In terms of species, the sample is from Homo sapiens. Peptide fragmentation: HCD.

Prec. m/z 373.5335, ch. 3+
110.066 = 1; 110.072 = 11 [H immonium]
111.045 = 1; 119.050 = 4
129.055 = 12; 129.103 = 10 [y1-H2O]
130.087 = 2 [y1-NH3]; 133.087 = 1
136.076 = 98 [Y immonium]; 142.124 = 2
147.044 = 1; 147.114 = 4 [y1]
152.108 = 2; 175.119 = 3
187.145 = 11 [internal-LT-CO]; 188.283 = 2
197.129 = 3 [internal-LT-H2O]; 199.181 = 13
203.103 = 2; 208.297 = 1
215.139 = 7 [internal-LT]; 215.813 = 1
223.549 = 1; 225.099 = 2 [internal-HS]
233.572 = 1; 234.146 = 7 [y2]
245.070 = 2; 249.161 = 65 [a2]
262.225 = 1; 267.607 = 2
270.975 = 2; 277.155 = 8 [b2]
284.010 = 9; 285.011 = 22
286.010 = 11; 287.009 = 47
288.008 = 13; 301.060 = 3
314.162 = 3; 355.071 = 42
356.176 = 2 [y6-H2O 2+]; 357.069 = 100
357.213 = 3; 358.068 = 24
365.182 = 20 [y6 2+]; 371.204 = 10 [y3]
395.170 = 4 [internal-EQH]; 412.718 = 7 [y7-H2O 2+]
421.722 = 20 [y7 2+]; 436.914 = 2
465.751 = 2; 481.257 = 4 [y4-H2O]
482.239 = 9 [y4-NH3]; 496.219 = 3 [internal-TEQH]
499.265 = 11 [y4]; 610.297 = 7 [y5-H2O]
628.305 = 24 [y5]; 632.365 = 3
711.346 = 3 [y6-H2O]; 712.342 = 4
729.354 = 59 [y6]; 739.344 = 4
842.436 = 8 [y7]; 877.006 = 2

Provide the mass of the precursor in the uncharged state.
Neutral mass = 3 × (m/z − 1.00728) = 1117.579 Da.

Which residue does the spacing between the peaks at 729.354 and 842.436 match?
The separation is 113.082, consistent with leucine or isoleucine (L/I) at residue mass 113.084.

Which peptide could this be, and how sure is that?
YILTEQHSK
P(correct): 99%
Lower-ranked matches: nothing close

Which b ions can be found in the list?
b2.

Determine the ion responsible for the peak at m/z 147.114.
The m/z 147.114 peak is y1, meaning the last residue (K), charge 1+.

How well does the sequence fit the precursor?
Error +1.7 ppm vs. calculated m/z 373.5329.

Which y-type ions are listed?
y1, y2, y3, y4, y5, y6 and y7.